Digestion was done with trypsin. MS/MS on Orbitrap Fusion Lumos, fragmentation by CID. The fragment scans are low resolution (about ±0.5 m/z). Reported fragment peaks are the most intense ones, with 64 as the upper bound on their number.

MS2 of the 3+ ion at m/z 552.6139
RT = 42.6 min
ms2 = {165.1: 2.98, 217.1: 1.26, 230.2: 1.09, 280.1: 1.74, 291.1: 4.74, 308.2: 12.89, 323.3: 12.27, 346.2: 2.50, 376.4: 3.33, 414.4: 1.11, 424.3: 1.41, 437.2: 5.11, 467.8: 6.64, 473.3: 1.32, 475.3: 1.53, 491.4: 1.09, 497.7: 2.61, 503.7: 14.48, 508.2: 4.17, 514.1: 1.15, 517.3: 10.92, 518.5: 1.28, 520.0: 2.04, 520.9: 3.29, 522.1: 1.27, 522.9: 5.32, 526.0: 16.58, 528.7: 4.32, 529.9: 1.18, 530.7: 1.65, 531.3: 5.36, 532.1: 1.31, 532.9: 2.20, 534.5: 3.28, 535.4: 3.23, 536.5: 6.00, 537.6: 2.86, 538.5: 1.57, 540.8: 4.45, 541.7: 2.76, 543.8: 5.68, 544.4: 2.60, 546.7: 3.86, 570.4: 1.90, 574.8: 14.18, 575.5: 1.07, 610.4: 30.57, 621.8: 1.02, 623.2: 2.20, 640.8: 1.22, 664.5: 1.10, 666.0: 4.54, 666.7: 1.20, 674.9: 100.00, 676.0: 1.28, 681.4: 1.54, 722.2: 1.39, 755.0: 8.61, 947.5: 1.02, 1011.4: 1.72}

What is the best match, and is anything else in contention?
FC(cam)EADVSSDLRK(tmt) (99%)

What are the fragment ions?
  308.2 b2
  323.3 y3++
  376.4 y1
  437.2 b3
  467.8 y6++
  503.7 y11+++
  508.2 b4
  517.3 y7++
  574.8 y8++
  610.4 y9++
  623.2 b5
  666.0 y10-H2O++
  674.9 y10++
  755.0 y11++

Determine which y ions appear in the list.
y1, y3, y6, y7, y8, y9, y10 and y11.

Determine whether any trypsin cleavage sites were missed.
1: after R11.

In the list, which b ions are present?
b2, b3, b4 and b5.